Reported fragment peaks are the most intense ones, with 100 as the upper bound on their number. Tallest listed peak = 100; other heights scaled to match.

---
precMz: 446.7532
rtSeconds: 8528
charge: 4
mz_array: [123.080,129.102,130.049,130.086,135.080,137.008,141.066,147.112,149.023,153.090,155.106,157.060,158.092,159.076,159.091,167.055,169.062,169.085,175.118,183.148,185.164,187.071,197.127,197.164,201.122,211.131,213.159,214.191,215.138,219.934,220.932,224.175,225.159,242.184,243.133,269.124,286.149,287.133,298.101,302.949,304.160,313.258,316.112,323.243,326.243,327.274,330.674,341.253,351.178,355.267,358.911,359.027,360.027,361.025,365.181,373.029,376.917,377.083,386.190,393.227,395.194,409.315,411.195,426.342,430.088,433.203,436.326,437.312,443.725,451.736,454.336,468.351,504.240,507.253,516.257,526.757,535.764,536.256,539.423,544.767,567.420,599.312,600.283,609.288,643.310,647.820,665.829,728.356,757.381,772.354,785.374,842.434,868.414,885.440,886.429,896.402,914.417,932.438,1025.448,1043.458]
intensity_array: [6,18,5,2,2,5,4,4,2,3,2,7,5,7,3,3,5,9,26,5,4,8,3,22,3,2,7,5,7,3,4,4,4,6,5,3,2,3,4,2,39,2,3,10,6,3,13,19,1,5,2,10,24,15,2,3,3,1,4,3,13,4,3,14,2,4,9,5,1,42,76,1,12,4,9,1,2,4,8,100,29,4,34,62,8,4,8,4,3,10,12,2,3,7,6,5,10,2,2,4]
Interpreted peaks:
175.12 → y1 +R
304.16 → y2 +E
433.20 → y3 +E
504.24 → y4 +A
330.67 → y5^2 +R
395.19 → y6^2 +E
451.74 → y7^2 +L
516.26 → y8^2 +E
544.77 → y9^2 +G
609.29 → y10^2 +E
665.83 → y11^2 +L
242.18 → b2 +KL
341.25 → b3 +V
454.34 → b4 +I
567.42 → b5 +L
158.09 → y1-NH3
286.15 → y2-H2O
287.13 → y2-NH3
643.31 → y5-NH3
772.35 → y6-NH3
386.19 → y6-H2O^2
885.44 → y7-NH3
507.25 → y8-H2O^2
535.76 → y9-H2O^2
536.26 → y9-NH3^2
600.28 → y10-H2O^2
224.18 → b2-H2O
225.16 → b2-NH3
323.24 → b3-H2O
436.33 → b4-H2O
437.31 → b4-NH3
214.19 → a2
313.26 → a3
426.34 → a4
539.42 → a5
159.08 → internal EG-CO
169.06 → internal EG-H2O
185.16 → internal LV-CO
187.07 → internal EG
213.16 → internal LV
215.14 → internal LE-CO
243.13 → internal LE
298.10 → internal EGE-H2O
316.11 → internal EGE
326.24 → internal LVI
Call: KLVILEGELERAEER
Confidence: firm, 99%
PTMs: none
Formula: C77H134N22O26
Share of listed intensity explained: 71%

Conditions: The study's record names Macaca mulatta and Rattus norvegicus. The peptides come from proteins digested with trypsin. Instrument = Q Exactive.